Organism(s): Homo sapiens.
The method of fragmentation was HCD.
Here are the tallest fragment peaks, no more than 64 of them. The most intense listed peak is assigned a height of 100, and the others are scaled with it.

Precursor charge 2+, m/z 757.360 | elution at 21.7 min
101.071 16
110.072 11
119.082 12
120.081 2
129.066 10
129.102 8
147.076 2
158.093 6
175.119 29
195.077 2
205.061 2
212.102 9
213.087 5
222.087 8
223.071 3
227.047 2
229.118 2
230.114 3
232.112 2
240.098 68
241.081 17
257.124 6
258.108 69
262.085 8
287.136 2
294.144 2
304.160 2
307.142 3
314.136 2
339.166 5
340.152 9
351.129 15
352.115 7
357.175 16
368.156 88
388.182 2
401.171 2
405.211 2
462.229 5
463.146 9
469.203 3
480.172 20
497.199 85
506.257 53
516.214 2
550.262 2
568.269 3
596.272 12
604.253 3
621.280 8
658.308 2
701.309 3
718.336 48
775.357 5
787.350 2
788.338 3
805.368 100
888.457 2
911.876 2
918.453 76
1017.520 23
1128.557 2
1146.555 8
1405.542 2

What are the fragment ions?
101.071: Q immonium
158.093: y1-NH3
175.119: y1
212.102: a2
213.087: int PD
222.087: b2-H2O
223.071: b2-NH3
229.118: int EV
230.114: int QE-CO
240.098: b2
257.124: int QQ
258.108: int QE
287.136: y2-NH3
304.160: y2
314.136: int PDT
339.166: int QEV-H2O
351.129: b3-NH3
357.175: int QEV
368.156: b3
388.182: y3-NH3
405.211: y3
469.203: a4
480.172: b4-NH3
497.199: b4
506.257: y4
568.269: a5
596.272: b5
604.253: y5-NH3
621.280: y5
701.309: y6-NH3
718.336: y6
787.350: y7-H2O
788.338: y7-NH3
805.368: y7
918.453: y8
1017.520: y9
1128.557: y10-H2O
1146.555: y10

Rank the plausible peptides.
(-17.03)-QQQEVISPDTTER
Confidence in the match: 99%

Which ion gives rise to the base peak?
m/z 805.368 is due to y7, that is, the last 7 residues (SPDTTER), charge 1+.

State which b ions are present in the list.
b2, b3, b4 and b5.